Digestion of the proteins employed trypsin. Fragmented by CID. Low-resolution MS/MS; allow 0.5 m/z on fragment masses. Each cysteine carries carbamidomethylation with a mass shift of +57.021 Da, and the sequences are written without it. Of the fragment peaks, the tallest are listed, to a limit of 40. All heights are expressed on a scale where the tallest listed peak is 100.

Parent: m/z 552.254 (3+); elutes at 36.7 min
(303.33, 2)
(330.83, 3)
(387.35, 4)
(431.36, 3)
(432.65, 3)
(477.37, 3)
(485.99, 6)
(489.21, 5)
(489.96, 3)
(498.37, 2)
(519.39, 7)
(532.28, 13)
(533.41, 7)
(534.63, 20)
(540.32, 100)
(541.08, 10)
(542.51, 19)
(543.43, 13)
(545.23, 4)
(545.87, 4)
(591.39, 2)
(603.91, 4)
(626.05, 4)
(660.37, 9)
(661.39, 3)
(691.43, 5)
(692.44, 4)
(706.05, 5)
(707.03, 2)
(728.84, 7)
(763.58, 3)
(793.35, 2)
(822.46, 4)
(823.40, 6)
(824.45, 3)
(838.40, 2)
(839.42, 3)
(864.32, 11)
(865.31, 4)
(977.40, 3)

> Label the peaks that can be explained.
303.33 → y2 +QR
431.36 → y3 +Q
532.28 → y4 +T
660.37 → y5 +Q
626.05 → y10++
706.05 → y11++ +C
763.58 → y12++ +D
498.37 → b8++
793.35 → b6-H2O
864.32 → b7-H2O
977.40 → b8-H2O
661.39 → y5 isotope
865.31 → b7-H2O isotope

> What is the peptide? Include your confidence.
EDCDKYALQTQQR
Probability: 0.99

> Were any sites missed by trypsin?
1 (after K5).

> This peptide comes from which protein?
3-ketoacyl-CoA thiolase, mitochondrial (CGI_10002160, K1PF60), residues 185 to 197 (shared; other genes: 3).